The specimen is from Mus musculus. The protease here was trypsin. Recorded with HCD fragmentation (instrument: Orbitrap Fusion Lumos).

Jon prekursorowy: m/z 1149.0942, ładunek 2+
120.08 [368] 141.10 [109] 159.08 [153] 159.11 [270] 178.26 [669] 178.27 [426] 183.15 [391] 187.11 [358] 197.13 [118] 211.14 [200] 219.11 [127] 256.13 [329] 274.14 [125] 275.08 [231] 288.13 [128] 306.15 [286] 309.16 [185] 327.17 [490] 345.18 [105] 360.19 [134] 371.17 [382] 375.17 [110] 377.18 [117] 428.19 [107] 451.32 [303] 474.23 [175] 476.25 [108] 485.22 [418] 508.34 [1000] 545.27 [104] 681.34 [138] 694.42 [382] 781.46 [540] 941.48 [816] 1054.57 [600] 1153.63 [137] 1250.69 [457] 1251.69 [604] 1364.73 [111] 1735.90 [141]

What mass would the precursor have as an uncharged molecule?
2296.174 Da; that is (m/z − 1.00728) times 2.

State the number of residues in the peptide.
18 residues in total.

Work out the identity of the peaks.
508.34 → y2
941.48 → y5
1251.69 → y8 M+1
1054.57 → y6
781.46 → y4
327.17 → b4-H2O
1250.69 → y8
485.22 → int(PIC[Carbamidomethyl]N)
183.15 → int(PI-CO)
694.42 → y3
371.17 → int(PIC[Carbamidomethyl])
120.08 → imm F
187.11 → b2
256.13 → b3-H2O
451.32 → y1
306.15 → int(SAF)
159.11 → a2
275.08 → int(C[Carbamidomethyl]N)
211.14 → int(PI)
474.23 → b5-H2O
159.08 → int(SA)
681.34 → int(PIC[Carbamidomethyl]NPV)
1153.63 → y7
288.13 → int(SAF-H2O)
219.11 → int(AF)
274.14 → b3
197.13 → int(PV)
377.18 → int(SAFA)
1364.73 → y9
345.18 → b4
545.27 → b6-H2O

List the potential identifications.
SVSAFAPIC[Carbamidomethyl]NPVLC[Carbamidomethyl]SWGK[TMTpro] (almost certain, 99%)

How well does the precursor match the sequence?
m/z calculated: 1149.0907. Resulting error: +3.0 ppm.

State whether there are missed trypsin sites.
No, none.